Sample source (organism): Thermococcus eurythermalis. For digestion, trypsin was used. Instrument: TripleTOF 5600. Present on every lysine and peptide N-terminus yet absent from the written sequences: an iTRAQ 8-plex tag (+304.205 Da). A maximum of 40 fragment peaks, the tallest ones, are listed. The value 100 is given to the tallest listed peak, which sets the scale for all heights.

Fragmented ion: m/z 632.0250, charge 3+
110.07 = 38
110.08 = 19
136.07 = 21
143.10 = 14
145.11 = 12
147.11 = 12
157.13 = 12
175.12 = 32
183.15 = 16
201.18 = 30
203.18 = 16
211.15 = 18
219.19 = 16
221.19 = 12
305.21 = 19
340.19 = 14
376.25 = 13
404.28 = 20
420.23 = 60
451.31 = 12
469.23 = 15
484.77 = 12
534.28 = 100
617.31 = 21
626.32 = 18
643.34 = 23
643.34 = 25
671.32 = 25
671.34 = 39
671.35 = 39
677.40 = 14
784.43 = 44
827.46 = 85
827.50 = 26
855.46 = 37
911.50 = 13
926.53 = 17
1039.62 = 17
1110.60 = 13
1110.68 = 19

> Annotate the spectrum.
y1+ at 175.12, y5+ at 617.31, y7+ at 827.46, y8+ at 926.53, y9+ at 1039.62, y10+ at 1110.68, b1+ at 420.23, b2+ at 534.28, b3+ at 671.34, b4+ at 784.43, b5+ at 855.46, b6++ at 484.77, a3+ at 643.34, int(PLE) at 340.19, int(PLEE) at 469.23, immonium H at 110.07

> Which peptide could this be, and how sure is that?
DNHLALVPLEEAIR
Confidence in the match: firm

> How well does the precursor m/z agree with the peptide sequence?
Calculated m/z: 632.0282; error: -5.0 ppm.